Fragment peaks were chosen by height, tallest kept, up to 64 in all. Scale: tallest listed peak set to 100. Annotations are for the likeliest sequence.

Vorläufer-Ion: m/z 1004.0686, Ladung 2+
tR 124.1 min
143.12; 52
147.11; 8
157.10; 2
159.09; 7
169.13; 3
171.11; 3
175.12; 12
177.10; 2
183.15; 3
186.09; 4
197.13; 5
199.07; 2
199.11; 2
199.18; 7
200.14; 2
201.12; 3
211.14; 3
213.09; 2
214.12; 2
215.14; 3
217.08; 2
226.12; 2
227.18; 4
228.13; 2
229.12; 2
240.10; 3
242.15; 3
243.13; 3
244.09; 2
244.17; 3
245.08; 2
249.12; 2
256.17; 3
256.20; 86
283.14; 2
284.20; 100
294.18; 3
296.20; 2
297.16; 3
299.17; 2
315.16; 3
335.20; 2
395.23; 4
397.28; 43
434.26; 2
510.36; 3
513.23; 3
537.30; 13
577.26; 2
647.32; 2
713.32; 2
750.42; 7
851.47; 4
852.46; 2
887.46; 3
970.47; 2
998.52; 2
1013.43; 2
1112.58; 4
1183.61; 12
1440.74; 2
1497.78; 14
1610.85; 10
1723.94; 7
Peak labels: {"a1": 143.12, "y1": 147.11, "b1": 171.11, "internal-AN": 186.09, "internal-LI-CO": 199.18, "internal-SI": 201.12, "internal-NV": 214.12, "internal-LI": 227.18, "internal-IGG": 228.13, "internal-VAA": 242.15, "internal-FT": 249.12, "a2": 256.20, "b2": 284.20, "y2": 294.18, "internal-TNV-H2O": 297.16, "internal-IAN": 299.17, "internal-TNV": 315.16, "y3": 395.23, "b3": 397.28, "b4": 510.36, "y5": 537.30, "y7": 750.42, "y8": 851.47, "y9": 998.52, "y10": 1112.58, "y11": 1183.61, "y14": 1440.74, "y15": 1497.78, "y16": 1610.85, "y17": 1723.94}
Top candidate: (+57.02)-ILIIGGSIANFTNVAATFK 0.90
Modifications: carbamidomethylation on the N-terminus; Error: +1.3 ppm; Intensity explained: 80%; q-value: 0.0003; Protein: ATP-citrate synthase (ACLY, P53396); Protein's organism: Homo sapiens; Order not shown by the fragments: G6-I8, N13-V14

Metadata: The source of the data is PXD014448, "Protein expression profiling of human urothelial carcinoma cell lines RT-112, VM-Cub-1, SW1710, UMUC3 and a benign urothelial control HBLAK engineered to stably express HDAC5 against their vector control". Source organism: Homo sapiens. Proteolysis: trypsin. The fragmentation method was HCD, and the measurements were made on Q Exactive.